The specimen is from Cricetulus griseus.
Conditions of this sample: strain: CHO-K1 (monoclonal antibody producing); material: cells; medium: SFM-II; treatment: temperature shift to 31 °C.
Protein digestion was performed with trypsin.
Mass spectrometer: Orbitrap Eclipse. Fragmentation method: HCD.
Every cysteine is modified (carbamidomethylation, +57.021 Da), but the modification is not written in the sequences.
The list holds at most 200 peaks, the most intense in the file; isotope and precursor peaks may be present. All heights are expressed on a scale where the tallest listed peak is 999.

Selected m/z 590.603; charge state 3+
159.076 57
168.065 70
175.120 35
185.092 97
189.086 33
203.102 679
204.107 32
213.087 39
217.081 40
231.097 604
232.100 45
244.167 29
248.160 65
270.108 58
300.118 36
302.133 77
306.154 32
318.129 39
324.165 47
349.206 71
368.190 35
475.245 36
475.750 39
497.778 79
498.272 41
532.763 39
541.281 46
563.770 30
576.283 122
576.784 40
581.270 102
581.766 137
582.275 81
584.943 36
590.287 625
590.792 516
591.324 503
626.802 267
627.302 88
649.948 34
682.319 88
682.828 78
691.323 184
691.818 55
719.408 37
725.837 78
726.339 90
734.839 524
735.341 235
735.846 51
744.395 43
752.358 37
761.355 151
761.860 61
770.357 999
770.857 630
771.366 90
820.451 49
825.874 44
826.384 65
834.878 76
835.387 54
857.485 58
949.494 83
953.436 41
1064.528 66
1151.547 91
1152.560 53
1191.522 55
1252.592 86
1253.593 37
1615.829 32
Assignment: TEASETSDETVRDTTK
Match confidence: 0.99
PTMs: none
Formula: C69H116N20O34
Intensity explained: 67%
Bond coverage: 12 of 15
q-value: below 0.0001
Neutral mass: 1768.787 Da
Order taken from the database: V11-D13, T15-K16
Fragment assignments: 770.36 is y14++, 203.10 is a2+, 770.86 is y14++ iso1, 231.10 is b2+, 734.84 is y13++, 626.80 is y11++, 735.34 is y13++ iso1, 691.32 is y12++, 761.36 is y14-H2O++, 576.28 is y10++, 1151.55 is y10+, 726.34 is y13-H2O++ iso1, 627.30 is y11++ iso1, 682.32 is y12-H2O++, 1252.59 is y11+, 949.49 is y8+, 725.84 is y13-H2O++, 302.13 is b3+, 834.88 is y15++, 349.21 is y3+, 1064.53 is y9+, 248.16 is y2+, 761.86 is y14-H2O++ iso1, 159.08 is int AS, 691.82 is y12++ iso1, 835.39 is y15++ iso1, 1152.56 is y10+ iso1, 735.85 is y13++ iso2, 820.45 is y7+, 232.10 is b2+ iso1, 825.87 is y15-H2O++, 576.78 is y10++ iso1, 217.08 is int SE, 475.75 is y8++ iso1, 213.09 is b2-H2O+, 532.76 is y9++, 318.13 is int SET, 719.41 is y6+, 1253.59 is y11+ iso1, 475.25 is y8++, 300.12 is int SET-H2O, 189.09 is int TS, 204.11 is a2+ iso1